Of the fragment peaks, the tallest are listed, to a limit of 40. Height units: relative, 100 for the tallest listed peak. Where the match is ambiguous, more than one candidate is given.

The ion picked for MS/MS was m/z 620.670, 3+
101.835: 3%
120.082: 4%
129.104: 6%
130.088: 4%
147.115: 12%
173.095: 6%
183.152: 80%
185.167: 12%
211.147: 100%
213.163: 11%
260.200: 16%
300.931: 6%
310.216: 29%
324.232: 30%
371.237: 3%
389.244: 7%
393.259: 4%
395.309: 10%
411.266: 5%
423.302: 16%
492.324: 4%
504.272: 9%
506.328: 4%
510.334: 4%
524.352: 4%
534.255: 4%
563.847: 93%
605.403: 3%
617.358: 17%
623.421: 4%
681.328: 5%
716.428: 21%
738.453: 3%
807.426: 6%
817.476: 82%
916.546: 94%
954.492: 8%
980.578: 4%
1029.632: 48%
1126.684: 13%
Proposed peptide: LVLPIDSLAADAFSNDAK
Probability correct: 0.45
Also possible: LVLPIDSIAADAFSNDAK, 0.45
Leucine and isoleucine cannot be told apart here.
Identified fragments, assuming the first:
101.835: 3% = unassigned
120.082: 4% = immonium F
129.104: 6% = y1-H2O
130.088: 4% = y1-NH3
147.115: 12% = y1
173.095: 6% = unassigned
183.152: 80% = unassigned
185.167: 12% = a2
211.147: 100% = unassigned
213.163: 11% = b2
260.200: 16% = unassigned
300.931: 6% = unassigned
310.216: 29% = unassigned
324.232: 30% = unassigned
371.237: 3% = unassigned
389.244: 7% = unassigned
393.259: 4% = unassigned
395.309: 10% = a4
411.266: 5% = unassigned
423.302: 16% = b4
492.324: 4% = unassigned
504.272: 9% = unassigned
506.328: 4% = unassigned
510.334: 4% = unassigned
524.352: 4% = unassigned
534.255: 4% = y5
563.847: 93% = unassigned
605.403: 3% = unassigned
617.358: 17% = unassigned
623.421: 4% = unassigned
681.328: 5% = y6
716.428: 21% = unassigned
738.453: 3% = b7
807.426: 6% = unassigned
817.476: 82% = unassigned
916.546: 94% = unassigned
954.492: 8% = unassigned
980.578: 4% = unassigned
1029.632: 48% = unassigned
1126.684: 13% = unassigned
Probable second peptide in the scan: LPIVTVLDELK, charge 2, m/z 620.39; its peaks: b2 211.147, y2 260.200, b3 324.232, y3 389.244, y4 504.272, b5 524.352, y5 617.358, b6 623.421, y6 716.428, y7 817.476, y8 916.546, b9 980.578, y9 1029.632, y10 1126.684

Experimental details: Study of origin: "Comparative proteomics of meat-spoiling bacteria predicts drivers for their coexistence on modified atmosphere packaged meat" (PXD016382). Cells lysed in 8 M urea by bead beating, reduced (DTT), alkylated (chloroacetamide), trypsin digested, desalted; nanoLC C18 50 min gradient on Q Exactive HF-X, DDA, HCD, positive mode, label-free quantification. Recorded for this sample: material: bacterial cells; medium: meat simulation medium; time: exponential growth phase. Protein digestion was performed with trypsin. Run on Q Exactive HF-X, fragmented with HCD.